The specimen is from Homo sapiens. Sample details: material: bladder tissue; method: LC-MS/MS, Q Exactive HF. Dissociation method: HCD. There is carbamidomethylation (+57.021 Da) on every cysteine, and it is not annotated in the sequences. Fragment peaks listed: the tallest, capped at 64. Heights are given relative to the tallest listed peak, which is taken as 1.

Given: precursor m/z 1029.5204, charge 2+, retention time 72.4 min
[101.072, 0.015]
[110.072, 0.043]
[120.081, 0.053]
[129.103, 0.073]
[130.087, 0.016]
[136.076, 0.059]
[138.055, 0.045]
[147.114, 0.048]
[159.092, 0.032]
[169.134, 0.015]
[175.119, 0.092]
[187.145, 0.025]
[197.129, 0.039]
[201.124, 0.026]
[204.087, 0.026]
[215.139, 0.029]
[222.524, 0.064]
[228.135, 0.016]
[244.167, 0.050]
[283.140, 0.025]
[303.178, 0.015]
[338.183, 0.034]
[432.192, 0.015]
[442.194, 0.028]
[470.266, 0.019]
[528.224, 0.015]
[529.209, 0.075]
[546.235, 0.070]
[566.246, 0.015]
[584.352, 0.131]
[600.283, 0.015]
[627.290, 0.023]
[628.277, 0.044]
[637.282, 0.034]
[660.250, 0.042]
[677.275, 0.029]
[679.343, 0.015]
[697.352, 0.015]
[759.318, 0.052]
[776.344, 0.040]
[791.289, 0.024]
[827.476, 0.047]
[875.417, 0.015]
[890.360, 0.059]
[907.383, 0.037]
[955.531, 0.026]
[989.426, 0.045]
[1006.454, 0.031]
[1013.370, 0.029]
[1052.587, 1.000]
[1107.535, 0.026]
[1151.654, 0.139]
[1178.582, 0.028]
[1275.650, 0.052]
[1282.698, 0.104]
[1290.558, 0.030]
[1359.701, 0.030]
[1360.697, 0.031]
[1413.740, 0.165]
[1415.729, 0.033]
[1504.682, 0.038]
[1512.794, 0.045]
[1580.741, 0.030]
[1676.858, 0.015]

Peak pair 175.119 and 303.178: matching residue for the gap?
Here the gap is 128.059, a match for glutamine (Q) with its residue mass of 128.059.

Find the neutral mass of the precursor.
2057.026 Da, the result of (m/z minus 1.00728) times 2.

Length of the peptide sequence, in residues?
Number of residues: 21.

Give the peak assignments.
imm Q 101.072, internal VP-CO 169.134, y1 175.119, internal VP 197.129, b3-H2O 283.140, y2 303.178, b6-H2O 528.224, b6-NH3 529.209, b6 546.235, y5 584.352, b7-H2O 627.290, b7-NH3 628.277, b8-NH3 759.318, b8 776.344, y8 827.476, b9-NH3 890.360, b9 907.383, y10 955.531, b10-NH3 989.426, b10 1006.454, y11 1052.587, y12 1151.654, y13 1282.698, y14 1413.740, y15 1512.794

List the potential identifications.
* VNSGGMVMMVPGAGSVPAIQR (confidence 98%)

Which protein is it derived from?
Nuclear transcription factor Y subunit alpha (NFYA, P23511), residues 231 to 251.

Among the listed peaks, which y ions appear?
y1, y2, y5, y8, y10, y11, y12, y13, y14 and y15.

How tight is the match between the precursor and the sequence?
Calculation gives m/z 1029.5183, hence an error of +2.1 ppm.